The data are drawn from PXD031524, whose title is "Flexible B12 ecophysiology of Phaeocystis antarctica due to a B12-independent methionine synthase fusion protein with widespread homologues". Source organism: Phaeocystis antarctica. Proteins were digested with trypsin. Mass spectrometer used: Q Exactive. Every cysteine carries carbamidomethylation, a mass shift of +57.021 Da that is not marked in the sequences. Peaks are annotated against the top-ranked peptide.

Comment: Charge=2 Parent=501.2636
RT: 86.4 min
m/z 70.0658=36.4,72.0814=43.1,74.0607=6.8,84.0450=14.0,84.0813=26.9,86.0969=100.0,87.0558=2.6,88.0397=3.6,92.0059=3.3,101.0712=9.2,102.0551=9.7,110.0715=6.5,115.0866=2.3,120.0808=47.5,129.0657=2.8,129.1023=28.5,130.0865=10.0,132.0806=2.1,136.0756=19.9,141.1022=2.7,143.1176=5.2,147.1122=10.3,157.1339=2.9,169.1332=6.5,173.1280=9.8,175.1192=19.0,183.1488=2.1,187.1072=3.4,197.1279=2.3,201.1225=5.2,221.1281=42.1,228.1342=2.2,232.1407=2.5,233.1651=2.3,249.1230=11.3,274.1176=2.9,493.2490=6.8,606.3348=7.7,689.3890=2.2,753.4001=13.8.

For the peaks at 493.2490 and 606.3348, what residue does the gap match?
With a residue mass of 113.0841, leucine or isoleucine (L/I) matches the gap of 113.0858.

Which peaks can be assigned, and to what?
- 74.0607: a1
- 86.0969: Imm-L/I
- 87.0558: Imm-N
- 120.0808: Imm-F
- 175.1192: y1
- 221.1281: a2
- 228.1342: internal-LN
- 232.1407: y2
- 249.1230: b2
- 493.2490: y4
- 606.3348: y5
- 753.4001: y6

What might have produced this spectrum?
1. TFFLNFGR: secure, 99%

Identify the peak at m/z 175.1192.
The peak at m/z 175.1192 is assigned to y1, which represents the last residue (R), charge 1+.

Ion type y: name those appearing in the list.
y1, y2, y4, y5 and y6.

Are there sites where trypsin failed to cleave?
None present.